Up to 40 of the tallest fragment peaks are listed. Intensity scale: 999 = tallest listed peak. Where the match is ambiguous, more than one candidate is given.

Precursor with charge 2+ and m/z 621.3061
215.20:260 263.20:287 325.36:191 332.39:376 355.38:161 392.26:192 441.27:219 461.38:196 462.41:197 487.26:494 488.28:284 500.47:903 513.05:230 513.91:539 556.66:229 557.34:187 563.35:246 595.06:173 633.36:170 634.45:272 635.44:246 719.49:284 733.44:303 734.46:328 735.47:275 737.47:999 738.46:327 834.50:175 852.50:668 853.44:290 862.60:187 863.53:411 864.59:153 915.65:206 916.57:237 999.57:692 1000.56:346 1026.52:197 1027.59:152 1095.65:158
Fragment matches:
y(3)+ +GKK: 332.39
y(4)+ +E: 461.38
y(6)+ +EF: 737.47
y(7)+ +D: 852.50
y(8)+ +F: 999.57
y(8)++: 500.47
b(5)+: 634.45
y(6)-H2O+: 719.49
y(7)-H2O+: 834.50
b(4)-H2O+: 487.26
a(2)+: 215.20
b(9)+ or y(9)-NH3+: 1095.65
y(6)+ M+1: 738.46
y(7)+ M+1: 853.44
y(8)+ M+1: 1000.56
Proposed sequence: ELFDEFEGKK
Confidence: almost certain
Modified residues: none | Calculated monoisotopic mass: 1240.5976 Da | Precursor mass error: +0.1 ppm | Matched intensity: 52% | Bond coverage: 6 of 9 | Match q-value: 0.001 | Residues whose order the peaks leave open: E1-L2, G8-K10

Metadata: Peptides were produced with trypsin as the protease. The spectra were recorded on LTQ Orbitrap Velos. Fragment masses are of low resolution, good to about 0.5 m/z.